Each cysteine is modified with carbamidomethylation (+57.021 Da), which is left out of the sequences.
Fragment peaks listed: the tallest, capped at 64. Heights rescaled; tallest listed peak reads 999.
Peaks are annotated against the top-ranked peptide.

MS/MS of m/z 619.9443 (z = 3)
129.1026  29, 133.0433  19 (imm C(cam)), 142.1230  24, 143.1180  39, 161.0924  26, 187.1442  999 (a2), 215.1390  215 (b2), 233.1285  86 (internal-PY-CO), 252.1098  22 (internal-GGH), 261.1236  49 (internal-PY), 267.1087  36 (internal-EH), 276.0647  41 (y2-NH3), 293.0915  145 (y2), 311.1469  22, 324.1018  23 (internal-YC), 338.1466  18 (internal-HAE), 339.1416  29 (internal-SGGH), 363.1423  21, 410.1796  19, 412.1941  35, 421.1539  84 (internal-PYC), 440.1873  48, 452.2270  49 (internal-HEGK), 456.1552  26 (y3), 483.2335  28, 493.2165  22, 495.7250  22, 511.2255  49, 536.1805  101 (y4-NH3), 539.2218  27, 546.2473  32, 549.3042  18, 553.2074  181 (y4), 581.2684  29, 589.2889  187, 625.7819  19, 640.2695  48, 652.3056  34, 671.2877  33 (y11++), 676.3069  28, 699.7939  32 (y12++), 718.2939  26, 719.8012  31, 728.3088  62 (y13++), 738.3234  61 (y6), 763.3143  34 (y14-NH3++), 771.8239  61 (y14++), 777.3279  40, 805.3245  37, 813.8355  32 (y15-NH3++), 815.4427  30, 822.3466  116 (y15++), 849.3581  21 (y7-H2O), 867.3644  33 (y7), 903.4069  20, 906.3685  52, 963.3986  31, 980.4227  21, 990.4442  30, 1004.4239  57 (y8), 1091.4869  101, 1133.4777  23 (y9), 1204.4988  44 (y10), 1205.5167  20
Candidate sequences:
- TLTSGGHAEHEGKPYCN (prob. 99%)
Formula: C77H116N24O28S; Error: -0.0 ppm; Explained intensity: 69%; Bonds covered: 13 of 16; Species: Homo sapiens; Neutral mass: 1856.811 Da

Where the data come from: The sample was obtained from Homo sapiens. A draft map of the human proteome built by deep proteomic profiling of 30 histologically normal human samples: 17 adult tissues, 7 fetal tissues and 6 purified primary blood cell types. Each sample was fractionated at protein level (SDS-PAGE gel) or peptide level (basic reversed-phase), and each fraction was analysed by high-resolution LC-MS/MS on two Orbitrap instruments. Experimental condition: clinical group: histologically normal; time: adult; material: CD4+ T cells; extract: basic reversed-phase peptide fractionation; method: basic reversed-phase fractionation, LTQ Orbitrap Elite; fraction: 10. Which fragmentation method? HCD.